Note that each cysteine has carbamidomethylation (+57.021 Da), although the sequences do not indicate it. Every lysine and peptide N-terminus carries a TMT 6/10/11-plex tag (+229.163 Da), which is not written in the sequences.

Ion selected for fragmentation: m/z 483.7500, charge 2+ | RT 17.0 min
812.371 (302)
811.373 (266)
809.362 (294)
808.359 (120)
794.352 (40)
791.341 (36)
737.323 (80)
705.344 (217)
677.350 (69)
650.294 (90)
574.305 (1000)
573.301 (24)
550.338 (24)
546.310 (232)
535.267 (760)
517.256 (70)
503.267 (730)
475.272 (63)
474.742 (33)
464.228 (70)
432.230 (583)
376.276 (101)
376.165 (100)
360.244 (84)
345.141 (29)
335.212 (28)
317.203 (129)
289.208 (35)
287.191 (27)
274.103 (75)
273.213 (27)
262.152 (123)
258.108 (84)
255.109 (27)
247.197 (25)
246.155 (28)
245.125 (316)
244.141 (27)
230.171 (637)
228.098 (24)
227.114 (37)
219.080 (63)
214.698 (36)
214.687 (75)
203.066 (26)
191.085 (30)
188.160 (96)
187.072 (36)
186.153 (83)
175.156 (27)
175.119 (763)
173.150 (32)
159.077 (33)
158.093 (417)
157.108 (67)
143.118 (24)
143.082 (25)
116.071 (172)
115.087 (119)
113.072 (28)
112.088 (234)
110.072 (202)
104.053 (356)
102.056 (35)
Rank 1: SDAAMSR
P(correct): 99%
Competing matches: n/a
Monoisotopic mass: 965.4803 Da
Mass error: +5.3 ppm
Cleavages seen: 6 of 6
Neutral mass: 965.485 Da
Order not shown by the fragments: none
Fragment ions: 104.053 -> immonium M, 112.088 -> immonium R-NH3, 115.087 -> internal-AA-CO, 143.082 -> internal-AA, 157.108 -> y1-H2O, 158.093 -> y1-NH3, 159.077 -> internal-DA-CO, 175.119 -> y1, 187.072 -> internal-DA, 191.085 -> internal-MS-CO, 219.080 -> internal-MS, 230.171 -> intact tag, 244.141 -> y2-H2O, 245.125 -> y2-NH3, 258.108 -> internal-DAA, 262.152 -> y2, 289.208 -> a1, 317.203 -> b1, 376.165 -> y3-NH3, 432.230 -> b2, 464.228 -> y4, 474.742 -> prec-H2O(2+), 475.272 -> a3, 503.267 -> b3, 517.256 -> y5-H2O, 535.267 -> y5, 546.310 -> a4, 574.305 -> b4, 650.294 -> y6, 677.350 -> a5, 705.344 -> b5

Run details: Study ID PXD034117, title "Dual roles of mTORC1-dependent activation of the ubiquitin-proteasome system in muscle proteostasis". Organism(s): Mus musculus. Experimental condition: material: skeletal muscle. The enzyme used for digestion was trypsin. Source instrument: Q Exactive HF.